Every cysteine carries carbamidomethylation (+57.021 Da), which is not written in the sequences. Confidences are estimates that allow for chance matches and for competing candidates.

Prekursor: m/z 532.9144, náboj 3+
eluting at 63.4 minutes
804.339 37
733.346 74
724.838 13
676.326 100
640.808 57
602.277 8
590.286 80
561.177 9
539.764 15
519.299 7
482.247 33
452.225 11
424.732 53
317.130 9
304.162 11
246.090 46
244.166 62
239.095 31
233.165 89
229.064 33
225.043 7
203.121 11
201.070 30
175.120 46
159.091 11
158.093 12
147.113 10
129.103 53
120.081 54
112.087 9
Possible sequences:
- MNATTDDSLESTRR, 0.99
Elemental formula: C61H105N21O27S
Intensity explained: 58%
Cleavages seen: 9 of 13
Taxon: Caenorhabditis elegans
Precursor neutral mass: 1595.721 Da
Order taken from the database: S8-E10, S11-R13
Peak assignments:
112.087  imm(R-NH3)
158.093  y1-NH3
175.120  y1
229.064  b2-NH3
246.090  b2
317.130  b3
424.732  y7²⁺
482.247  y8²⁺
519.299  y4
539.764  y9²⁺
590.286  y10²⁺
640.808  y11²⁺
676.326  y12²⁺
724.838  y13-NH3²⁺
733.346  y13²⁺

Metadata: The biological material was derived from Caenorhabditis elegans. Recorded for this sample: material: whole animals, neuronal proteins labelled by TurboID; genotype: pkc-1(nj3) loss of function; pan-neuronal TurboID; time: young adult; extract: streptavidin-enriched proteins, total peptides. Digestion enzyme: trypsin. Setup: Q Exactive HF, HCD.